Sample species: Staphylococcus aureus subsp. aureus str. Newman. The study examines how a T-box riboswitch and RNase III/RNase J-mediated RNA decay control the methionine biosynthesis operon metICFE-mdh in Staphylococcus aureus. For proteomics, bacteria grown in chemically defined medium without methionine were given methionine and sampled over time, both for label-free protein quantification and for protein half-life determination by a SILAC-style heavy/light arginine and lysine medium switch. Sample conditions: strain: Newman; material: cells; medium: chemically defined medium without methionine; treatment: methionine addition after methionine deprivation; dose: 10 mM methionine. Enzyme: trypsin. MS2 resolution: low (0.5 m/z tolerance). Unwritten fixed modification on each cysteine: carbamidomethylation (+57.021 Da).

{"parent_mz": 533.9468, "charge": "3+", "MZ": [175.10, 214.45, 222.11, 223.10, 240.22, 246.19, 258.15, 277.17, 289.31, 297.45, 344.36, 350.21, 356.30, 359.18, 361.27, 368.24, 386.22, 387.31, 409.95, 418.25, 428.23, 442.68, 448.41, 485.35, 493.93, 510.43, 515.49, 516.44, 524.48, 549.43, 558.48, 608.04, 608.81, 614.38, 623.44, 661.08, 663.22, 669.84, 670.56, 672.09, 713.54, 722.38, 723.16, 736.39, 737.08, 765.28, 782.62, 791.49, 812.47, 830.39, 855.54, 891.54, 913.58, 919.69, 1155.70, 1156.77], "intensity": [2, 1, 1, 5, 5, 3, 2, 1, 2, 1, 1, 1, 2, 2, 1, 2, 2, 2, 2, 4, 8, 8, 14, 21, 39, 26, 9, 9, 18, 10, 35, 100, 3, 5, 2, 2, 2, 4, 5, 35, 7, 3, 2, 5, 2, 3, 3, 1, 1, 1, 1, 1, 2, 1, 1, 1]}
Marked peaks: 175.10 [y1] | 223.10 [y3++] | 409.95 [y6++] | 493.93 [y8++] | 558.48 [y9++] | 608.04 [y10++] | 672.09 [y11++] | 736.39 [y12++] | 510.43 [y13+++] | 258.15 [b3] | 386.22 [b4] | 485.35 [b5] | 614.38 [b6] | 782.62 [b8] | 913.58 [b9] | 713.54 [b13++] | 428.23 [y3-NH3] | 670.56 [y5-NH3] | 549.43 [y9-H2O++] | 240.22 [b3-H2O] | 448.41 [b9-H2O++ or y11+++]
Proposed sequence: AGEKVEPAMIENRR, 99%
Cleavages seen: 10 of 13
Source protein: Elongation factor P (efp, A6QH73)
Neutral mass: 1598.819 Da
Order taken from the database: P7-A8, I10-E11, N12-R13